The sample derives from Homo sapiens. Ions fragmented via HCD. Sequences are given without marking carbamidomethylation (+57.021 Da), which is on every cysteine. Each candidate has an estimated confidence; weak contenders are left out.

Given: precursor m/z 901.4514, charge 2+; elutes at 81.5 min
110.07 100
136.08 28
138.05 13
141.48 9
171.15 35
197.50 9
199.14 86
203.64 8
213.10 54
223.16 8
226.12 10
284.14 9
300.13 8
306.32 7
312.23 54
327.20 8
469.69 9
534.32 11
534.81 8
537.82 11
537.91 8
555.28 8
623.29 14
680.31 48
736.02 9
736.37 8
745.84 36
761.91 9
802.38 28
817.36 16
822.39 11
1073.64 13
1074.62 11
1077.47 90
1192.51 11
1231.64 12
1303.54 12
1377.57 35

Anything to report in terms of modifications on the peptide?
None.

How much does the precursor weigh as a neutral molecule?
1800.888 Da, obtained as 2 × (m/z − 1.00728).

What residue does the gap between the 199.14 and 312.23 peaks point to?
The interval measures 113.09 and matches leucine or isoleucine (L/I), residue mass 113.08.

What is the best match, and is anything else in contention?
VVILGQDPYHGPNQAHG (high, 99%)

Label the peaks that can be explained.
213.10 [y(2)], 284.14 [y(3)], 623.29 [y(6)], 680.31 [y(7)], 817.36 [y(8)], 1077.47 [y(10)], 1192.51 [y(11)], 1377.57 [y(13)], 745.84 [y(14)^2], 802.38 [y(15)^2], 199.14 [b(2)], 312.23 [b(3)], 1303.54 [y(12)-NH3], 171.15 [a(2)], 110.07 [immonium H], 136.08 [immonium Y]

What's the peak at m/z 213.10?
The m/z 213.10 peak is y(2), meaning the last 2 residues (HG), charge 1+.